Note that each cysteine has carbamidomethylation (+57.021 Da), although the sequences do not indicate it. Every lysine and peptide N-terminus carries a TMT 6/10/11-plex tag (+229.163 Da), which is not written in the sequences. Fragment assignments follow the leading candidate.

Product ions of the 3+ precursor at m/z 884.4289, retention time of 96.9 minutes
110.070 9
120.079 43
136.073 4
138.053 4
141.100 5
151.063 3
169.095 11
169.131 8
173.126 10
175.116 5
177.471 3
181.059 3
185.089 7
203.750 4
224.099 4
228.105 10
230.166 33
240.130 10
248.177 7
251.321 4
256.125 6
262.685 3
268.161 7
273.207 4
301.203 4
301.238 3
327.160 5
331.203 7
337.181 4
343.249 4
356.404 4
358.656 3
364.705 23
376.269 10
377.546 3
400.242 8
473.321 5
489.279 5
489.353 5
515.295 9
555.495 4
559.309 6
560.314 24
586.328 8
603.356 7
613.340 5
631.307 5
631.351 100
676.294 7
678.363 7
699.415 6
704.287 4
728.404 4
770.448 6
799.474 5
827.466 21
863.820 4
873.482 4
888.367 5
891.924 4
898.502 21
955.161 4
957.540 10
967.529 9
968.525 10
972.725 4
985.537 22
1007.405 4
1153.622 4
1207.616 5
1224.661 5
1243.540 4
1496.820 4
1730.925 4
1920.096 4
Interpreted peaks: b(5) = 631.35; immonium F = 120.08; intact tag = 230.17; b(4) = 560.31; b(9) = 985.54; b(7) = 827.47; b(8) = 898.50; a(9) = 957.54; internal-AAP = 240.13; b(9)-H2O M+1 = 968.53; b(9)-H2O = 967.53; internal-APV = 268.16; a(5) = 603.36; internal-ASP = 256.13; b(3) = 489.28; b(5)-H2O = 613.34; a(7) = 799.47; internal-ASPA = 327.16; b(12) = 1224.66; internal-PAAP = 337.18; b(11) = 1153.62; b(6) = 728.40; y(14) = 1243.54; b(1) = 301.20; a(1) = 273.21
Likeliest peptide: ASTAAPVASPAAPSPGSSGGGGFFSSLS
How sure: 90%
PTMs: only the fixed ones; Molecular formula: C113[13C]4H180N29[15N]O40; Error: -16.2 ppm; Share of listed intensity explained: 56%; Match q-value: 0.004; Source protein: Synapsin-1 (Syn1, O88935); Cleavage: one end was not made by the enzyme; Order not fixed by the main ion series: S2-T3, P10-A11, P13-S14, P15-S28

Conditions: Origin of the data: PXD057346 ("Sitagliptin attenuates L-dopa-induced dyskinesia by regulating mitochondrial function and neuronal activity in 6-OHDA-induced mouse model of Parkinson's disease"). Biological source: Mus musculus. Conditions of this sample: run type: fraction series; material: striatum; mixed conditions: vehicle + L-dopa and sitagliptin + L-dopa; fraction: fraction 03. The digestion used trypsin. Note that the data were acquired on Orbitrap Exploris 240 with HCD fragmentation.